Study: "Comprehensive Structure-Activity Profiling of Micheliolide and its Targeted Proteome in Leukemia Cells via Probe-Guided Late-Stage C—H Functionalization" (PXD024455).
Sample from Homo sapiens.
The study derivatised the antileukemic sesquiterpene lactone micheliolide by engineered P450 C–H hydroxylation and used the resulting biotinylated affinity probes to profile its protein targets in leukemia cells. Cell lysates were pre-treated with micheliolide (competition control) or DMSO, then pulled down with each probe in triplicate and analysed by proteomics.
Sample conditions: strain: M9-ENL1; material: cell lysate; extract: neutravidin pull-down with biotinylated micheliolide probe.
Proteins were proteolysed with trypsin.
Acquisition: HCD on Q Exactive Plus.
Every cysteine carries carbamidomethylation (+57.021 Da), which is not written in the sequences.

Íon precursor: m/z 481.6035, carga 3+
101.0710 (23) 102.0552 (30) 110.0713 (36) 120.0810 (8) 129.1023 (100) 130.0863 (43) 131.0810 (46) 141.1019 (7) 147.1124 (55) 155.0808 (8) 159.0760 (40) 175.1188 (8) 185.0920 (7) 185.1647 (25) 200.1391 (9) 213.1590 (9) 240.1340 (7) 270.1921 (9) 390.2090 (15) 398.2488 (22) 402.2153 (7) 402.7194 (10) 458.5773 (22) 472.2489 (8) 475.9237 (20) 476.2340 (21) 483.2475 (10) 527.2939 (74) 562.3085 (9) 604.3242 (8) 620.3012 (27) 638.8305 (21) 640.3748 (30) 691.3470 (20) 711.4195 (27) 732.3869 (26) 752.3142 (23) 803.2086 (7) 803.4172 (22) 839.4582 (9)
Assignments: imm Q at 101.0710 | imm E at 102.0552 | y1-H2O at 129.1023 | y1-NH3 at 130.0863 | y1 at 147.1124 | b2 at 270.1921 | b3 at 398.2488 | y7++ at 402.2153 | parent-NH3+++ at 475.9237 | y4 at 476.2340 | b4 at 527.2939 | y5 at 604.3242 | b5 at 640.3748 | b6 at 711.4195 | y6 at 732.3869 | y7 at 803.4172
Peptide candidates: {"RLQEIAQKEAEK": "confident, 99%"}
PTMs: none
Calculated mass: 1441.7889 Da
Backbone bonds with an ion: 8 of 11
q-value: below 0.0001
Protein match: Ribonucleases P/MRP protein subunit POP1 (POP1, Q99575)
Location: 154-165
Organism: Homo sapiens
Neutral mass: 1441.789 Da